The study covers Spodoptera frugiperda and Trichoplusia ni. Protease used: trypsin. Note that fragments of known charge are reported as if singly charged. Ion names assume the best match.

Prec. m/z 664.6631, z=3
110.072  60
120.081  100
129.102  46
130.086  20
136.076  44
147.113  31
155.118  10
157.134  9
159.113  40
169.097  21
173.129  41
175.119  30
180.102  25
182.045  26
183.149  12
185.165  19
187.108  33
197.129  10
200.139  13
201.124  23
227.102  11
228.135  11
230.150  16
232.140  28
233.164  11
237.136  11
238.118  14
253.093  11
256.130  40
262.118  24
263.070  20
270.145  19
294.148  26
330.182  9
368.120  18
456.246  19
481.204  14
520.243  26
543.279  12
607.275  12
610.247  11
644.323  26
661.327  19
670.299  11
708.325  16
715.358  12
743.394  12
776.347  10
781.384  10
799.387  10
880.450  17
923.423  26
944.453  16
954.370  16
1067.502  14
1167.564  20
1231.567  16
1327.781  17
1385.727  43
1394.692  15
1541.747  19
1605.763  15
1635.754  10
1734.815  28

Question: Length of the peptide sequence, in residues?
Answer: Its length is 18 residues.

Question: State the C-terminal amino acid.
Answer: K (lysine).

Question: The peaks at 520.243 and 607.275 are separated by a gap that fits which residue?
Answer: The spacing comes out at 87.032. That corresponds to serine (S), residue mass 87.032.

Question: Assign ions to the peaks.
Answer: imm. F at 120.081, imm. H at 110.072, y1-H2O at 129.102, internal-SL-CO at 173.129, a2 at 159.113, b3-H2O at 256.130, b2 at 187.108, y1 at 147.113, y2 at 294.148, y4 at 520.243, y6-CH4SO at 644.323, internal-FN at 262.118, internal-SL at 201.124, b2-H2O at 169.097, y1-NH3 at 130.086, y11-CH4SO at 1167.564, y4-CH4SO at 456.246, y8-CH4SO at 880.450, y6 at 708.325, y11 at 1231.567, y2-CH4SO at 230.150, y8 at 944.453, y14 at 1605.763, y13-CH4SO at 1394.692, internal-NL-CO at 200.139, y5 at 607.275, y7-CH4SO at 743.394, y5-CH4SO at 543.279, internal-NL at 228.135, internal-HV at 237.136, internal-PE at 227.102

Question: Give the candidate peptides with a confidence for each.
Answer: VSSLFNLDTAHVTSPEM(+15.99)K
Certainty: very strong

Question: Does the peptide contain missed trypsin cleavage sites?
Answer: No missed cleavages.

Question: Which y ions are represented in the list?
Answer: y1, y2, y4, y5, y6, y8, y11 and y14.

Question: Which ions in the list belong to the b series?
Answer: b2.

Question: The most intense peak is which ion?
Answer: m/z: 120.081 | Ion: imm. F | Description: the immonium ion of phenylalanine